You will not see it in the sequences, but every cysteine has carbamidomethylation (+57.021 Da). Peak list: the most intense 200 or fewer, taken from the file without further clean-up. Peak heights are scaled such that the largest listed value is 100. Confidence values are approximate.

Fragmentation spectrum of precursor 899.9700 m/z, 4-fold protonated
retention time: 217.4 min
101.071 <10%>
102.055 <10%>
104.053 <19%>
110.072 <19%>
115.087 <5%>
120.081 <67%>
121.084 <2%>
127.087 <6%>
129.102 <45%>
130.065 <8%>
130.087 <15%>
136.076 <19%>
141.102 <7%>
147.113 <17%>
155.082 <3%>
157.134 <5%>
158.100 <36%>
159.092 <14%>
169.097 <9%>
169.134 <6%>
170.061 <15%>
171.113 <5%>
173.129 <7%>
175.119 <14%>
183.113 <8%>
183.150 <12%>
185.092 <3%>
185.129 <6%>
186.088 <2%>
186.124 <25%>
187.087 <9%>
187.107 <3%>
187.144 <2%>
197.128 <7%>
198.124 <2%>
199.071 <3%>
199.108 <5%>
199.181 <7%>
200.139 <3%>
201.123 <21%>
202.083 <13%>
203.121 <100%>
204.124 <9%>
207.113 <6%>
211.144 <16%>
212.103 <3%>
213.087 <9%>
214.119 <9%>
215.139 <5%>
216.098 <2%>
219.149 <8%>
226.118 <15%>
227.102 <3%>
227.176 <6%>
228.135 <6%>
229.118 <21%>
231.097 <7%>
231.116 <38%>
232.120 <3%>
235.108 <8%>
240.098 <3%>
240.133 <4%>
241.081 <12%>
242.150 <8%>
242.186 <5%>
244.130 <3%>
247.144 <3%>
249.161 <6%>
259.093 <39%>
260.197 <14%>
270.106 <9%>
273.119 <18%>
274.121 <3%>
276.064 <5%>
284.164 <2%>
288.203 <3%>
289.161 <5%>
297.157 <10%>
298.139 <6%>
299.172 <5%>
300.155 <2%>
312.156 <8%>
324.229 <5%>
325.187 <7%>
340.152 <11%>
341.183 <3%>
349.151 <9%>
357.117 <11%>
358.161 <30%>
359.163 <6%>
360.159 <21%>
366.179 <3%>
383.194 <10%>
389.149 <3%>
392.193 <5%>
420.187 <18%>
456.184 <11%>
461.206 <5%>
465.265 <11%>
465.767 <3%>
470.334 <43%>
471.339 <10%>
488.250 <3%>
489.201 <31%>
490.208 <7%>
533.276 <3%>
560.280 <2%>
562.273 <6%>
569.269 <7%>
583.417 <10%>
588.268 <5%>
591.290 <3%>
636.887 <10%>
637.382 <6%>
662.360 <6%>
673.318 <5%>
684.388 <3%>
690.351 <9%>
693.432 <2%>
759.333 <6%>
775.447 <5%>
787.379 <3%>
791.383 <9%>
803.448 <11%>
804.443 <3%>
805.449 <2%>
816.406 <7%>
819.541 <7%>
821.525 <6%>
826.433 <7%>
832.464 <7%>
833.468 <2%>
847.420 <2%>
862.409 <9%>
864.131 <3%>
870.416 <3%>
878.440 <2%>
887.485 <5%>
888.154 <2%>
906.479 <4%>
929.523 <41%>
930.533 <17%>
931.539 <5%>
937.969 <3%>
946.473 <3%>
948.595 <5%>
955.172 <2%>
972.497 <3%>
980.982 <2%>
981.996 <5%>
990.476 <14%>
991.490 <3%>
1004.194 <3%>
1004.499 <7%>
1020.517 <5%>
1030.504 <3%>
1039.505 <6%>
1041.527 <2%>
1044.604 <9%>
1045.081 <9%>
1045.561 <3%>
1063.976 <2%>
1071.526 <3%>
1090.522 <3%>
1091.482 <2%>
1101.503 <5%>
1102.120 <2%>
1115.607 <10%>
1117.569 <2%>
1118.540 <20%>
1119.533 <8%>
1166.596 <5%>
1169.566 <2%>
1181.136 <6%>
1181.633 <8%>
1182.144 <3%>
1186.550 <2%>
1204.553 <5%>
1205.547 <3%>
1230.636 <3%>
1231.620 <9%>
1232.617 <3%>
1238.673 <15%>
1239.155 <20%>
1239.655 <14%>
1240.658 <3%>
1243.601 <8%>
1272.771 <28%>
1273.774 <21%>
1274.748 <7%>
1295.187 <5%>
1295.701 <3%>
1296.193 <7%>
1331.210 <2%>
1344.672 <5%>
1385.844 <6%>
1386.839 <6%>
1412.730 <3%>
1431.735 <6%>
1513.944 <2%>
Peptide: MVEEVFSNAIDCLSDEDKKLPQVEHVLPLLK as its M+1 isotope
Probability: 85%
Mods: only the fixed ones; Molecular formula: C159H259N39O51S2; Calculated monoisotopic mass: 3594.8314 Da; Share of listed intensity explained: 42%; Backbone bonds with an ion: 18 of 30; Source protein: Exosome RNA helicase MTR4 (MTREX, P42285); Species: Homo sapiens; Neutral mass: 3595.851 Da (M+1 peak); Order taken from the database: M1-V2, F6-N8, I10-D11, C12-D17, P21-V23, H25-V26
Assigned peaks: 203.121 a2, 120.081 immonium F, 129.102 y1-H2O, 470.334 y4, 231.116 b2, 489.201 b4, 358.161 int VEE, 1272.771 y11, 360.159 b3, 1273.774 y11+i, 110.072 immonium H, 104.053 immonium M, 273.119 int SNA, 420.187 int FSNA, 147.113 y1, 130.087 y1-NH3, 260.197 y2, 340.152 int VEE-H2O, 102.055 immonium E, 583.417 y5, 636.887 y11^2, 101.071 immonium Q, 471.339 y4+i, 204.124 a2+i, 349.151 int FSN, 1181.633 y20^2+i, 819.541 y7, 325.187 int PQV, 490.208 b4+i, 821.525 y14^2, 1385.844 y12, 1181.136 y20^2, 359.163 int VEE+i, 1386.839 y12+i, 324.229 int LPL, 1295.187 y22^2, 588.268 b5, 242.186 y2-H2O, 461.206 a4, 299.172 int NAI, 887.485 y23^3, 948.595 y8, 1182.144 y20^2+2i, 389.149 int IDC, 366.179 int VEH, 591.290 int PQVEH, 274.121 int SNA+i, 232.120 b2+i, 693.432 y12^2, 187.144 y3^2, 121.084 immonium F+i, 1513.944 y13, 300.155 int AID

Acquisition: Biological source: Homo sapiens. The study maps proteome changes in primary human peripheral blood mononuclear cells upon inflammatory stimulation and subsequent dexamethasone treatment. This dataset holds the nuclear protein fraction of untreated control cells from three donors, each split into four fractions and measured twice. The sample: material: peripheral blood mononuclear cells; treatment: untreated control; extract: nuclear proteins; method: Q Exactive LC-MS/MS. Peptides were generated by digestion with trypsin. Which fragmentation method? HCD.